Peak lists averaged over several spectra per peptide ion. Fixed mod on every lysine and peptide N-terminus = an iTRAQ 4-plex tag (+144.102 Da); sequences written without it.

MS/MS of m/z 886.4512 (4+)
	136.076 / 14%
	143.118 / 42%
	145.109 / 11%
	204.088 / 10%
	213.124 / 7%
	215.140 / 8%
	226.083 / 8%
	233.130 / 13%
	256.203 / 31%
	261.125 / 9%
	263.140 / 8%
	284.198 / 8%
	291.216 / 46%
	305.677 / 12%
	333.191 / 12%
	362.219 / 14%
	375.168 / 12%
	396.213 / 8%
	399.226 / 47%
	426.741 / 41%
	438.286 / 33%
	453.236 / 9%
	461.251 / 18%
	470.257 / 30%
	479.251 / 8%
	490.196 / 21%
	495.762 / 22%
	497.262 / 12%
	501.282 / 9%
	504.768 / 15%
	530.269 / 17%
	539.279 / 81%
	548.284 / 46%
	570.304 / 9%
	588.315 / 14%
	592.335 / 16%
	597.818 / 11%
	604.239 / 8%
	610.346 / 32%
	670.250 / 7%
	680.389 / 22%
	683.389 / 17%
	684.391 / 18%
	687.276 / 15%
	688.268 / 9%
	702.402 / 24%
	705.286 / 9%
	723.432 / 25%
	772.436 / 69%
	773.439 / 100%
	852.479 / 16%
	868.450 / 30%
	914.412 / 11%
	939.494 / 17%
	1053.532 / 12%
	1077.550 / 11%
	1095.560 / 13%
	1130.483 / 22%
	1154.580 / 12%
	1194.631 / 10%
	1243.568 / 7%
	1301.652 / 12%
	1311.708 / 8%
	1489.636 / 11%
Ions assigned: imm. Y 136.076, tag ion 145.109, internal-TI 215.140, internal-PY-CO 233.130, internal-PY 261.125, y(1) 291.216, b(4)++ 305.677, b(5)++ 362.219, internal-PYN 375.168, b(2) 396.213, b(6)++ 426.741, y(2) 438.286, b(7)-H2O++ 461.251, b(7)++ 470.257, b(3)-H2O 479.251, internal-PYND 490.196, b(3) 497.262, b(8)-H2O++ 504.768, b(9)-H2O++ 548.284, b(4)-H2O 592.335, b(10)-H2O++ 597.818, internal-PYNDN 604.239, b(4) 610.346, y(4) 680.389, internal-PYNDNT 705.286, b(5) 723.432, b(6) 852.479, y(6) 868.450, y(8) 1053.532, y(28)+++ 1095.560, y(9) 1154.580, b(10)-H2O 1194.631, y(10) 1301.652, b(11) 1311.708
Interpretation: NHTIIESSSVVPYNDNTLLFTNAGMNQFK
Confidence: almost certain
Formula: C151[13C]6H244N40[15N]2O49S; Calculated monoisotopic mass: 3541.7755 Da; Cleavages seen: 15 of 28

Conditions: The sample was obtained from Plasmodium falciparum. Fragmentation | HCD.